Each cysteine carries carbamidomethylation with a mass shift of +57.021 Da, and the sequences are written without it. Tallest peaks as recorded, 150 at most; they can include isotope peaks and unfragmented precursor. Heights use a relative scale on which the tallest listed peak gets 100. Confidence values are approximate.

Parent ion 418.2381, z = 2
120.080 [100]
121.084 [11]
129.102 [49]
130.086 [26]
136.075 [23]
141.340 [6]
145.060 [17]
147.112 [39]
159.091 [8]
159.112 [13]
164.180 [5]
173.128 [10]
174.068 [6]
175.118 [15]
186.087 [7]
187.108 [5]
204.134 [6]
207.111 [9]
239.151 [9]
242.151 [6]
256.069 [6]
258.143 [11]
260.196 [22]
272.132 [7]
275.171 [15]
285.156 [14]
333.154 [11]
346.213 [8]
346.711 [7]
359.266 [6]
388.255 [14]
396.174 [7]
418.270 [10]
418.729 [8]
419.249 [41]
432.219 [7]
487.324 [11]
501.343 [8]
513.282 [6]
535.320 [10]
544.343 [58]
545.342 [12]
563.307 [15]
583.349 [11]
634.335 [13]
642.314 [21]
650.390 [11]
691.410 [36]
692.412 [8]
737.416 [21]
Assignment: GSFGQVIK (prob. 99%)
Mods: none; Elemental formula: C38H62N10O11; Cleavages seen: 6 of 7; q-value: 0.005; Neutral mass: 834.462 Da; Order not shown by the fragments: G1-S2
Annotation: y1 at 147.112 | y2 at 260.196 | y3 at 359.266 | y4 at 487.324 | y5 at 544.343 | y6 at 691.410 | y6++ at 346.213 | b2 at 145.060 | y1-H2O at 129.102 | y1-NH3 at 130.086 | int(GQ) at 186.087 | int(GQV) at 285.156 | int(FGQ) at 333.154 | Imm-F at 120.080 | Imm-F M+1 at 121.084 | y5 M+1 at 545.342 | y6 M+1 at 692.412

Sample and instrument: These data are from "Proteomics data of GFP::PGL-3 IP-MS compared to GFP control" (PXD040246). The sample under study is from Caenorhabditis elegans. Sample details: material: embryos; treatment: heat stress (26 °C); extract: GFP-Trap immunoprecipitation. The protein sample was treated with trypsin for digestion. Precursors were fragmented using HCD; instrument: Orbitrap Exploris 480.